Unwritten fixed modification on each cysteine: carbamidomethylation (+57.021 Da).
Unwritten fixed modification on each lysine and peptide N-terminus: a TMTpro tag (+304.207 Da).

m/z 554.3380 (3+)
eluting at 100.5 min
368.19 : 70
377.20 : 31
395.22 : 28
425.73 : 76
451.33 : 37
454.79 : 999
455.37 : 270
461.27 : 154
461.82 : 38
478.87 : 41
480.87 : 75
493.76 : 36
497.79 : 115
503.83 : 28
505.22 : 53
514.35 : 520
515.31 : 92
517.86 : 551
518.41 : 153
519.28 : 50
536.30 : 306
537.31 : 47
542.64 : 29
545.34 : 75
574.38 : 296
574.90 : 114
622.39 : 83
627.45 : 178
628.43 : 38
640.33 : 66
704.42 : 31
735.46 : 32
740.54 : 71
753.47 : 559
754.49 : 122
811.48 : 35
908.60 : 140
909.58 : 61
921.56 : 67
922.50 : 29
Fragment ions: y8++ (454.79); b4 (753.47); b7++ (517.86); y4 (514.35); b8++ (574.38); y5 (627.45); b6++ (461.27); y8 (908.60); b4 M+1 (754.49); y4 M+1 (515.31); b3-H2O (622.39); y6 (740.54); b6 (921.56); b3 (640.33); y8 M+1 (909.58); y5 M+1 (628.43); y7 (811.48); b6 M+1 (922.50)
Possible identities:
* FTSLPAILPELR	99%
PTMs: only the fixed ones
Mass error: +2.2 ppm
Matched intensity: 70%
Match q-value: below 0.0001
Precursor neutral mass: 1659.992 Da

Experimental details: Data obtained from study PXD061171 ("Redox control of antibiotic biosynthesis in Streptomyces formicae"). Material from Streptomyces formicae was analysed. Sample details: material: whole-cell biomass; medium: SFM agar; time: 5 days growth. The peptides result from digestion with trypsin. The spectra come from Orbitrap Eclipse, and fragmentation was by CID. Fragment tolerance: 0.5 m/z.